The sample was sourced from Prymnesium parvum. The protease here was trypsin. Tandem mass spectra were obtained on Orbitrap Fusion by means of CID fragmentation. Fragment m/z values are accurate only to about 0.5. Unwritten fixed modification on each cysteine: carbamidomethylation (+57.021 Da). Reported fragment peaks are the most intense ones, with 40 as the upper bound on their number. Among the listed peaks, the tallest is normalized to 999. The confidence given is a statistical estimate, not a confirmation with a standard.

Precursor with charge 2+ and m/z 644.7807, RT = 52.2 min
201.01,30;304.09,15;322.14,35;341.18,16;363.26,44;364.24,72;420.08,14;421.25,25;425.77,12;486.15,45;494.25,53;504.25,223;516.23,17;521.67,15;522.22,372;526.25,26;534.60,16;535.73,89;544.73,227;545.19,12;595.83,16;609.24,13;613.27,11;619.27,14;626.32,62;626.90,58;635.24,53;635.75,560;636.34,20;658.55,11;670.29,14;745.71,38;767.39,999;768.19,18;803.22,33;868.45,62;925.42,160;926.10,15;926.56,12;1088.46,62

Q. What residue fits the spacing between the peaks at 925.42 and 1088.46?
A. Spacing 163.04 -> tyrosine (Y), residue mass 163.06.

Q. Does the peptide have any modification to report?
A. No modification to report.

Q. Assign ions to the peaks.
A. 201.01: b2 | 363.26: y3 | 364.24: b3 | 421.25: b4 | 494.25: a5 | 504.25: b5-H2O | 522.22: b5 | 526.25: y4 | 535.73: y10-H2O²⁺ | 544.73: y10²⁺ | 613.27: y5 | 619.27: b6 | 635.75: precursor-H2O²⁺ | 767.39: y7 | 768.19: y7 13C | 868.45: y8 | 925.42: y9 | 1088.46: y10

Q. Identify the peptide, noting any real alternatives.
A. AEYGTPGSYGMR
Confidence: 0.99

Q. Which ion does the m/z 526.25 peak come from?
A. m/z 526.25 is due to y4, that is, the last 4 residues (YGMR), charge 1+.

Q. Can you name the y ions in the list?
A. y3, y4, y5, y7, y8, y9 and y10.

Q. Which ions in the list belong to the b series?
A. b2, b3, b4, b5 and b6.

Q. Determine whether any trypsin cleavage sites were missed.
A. Missed sites: 0.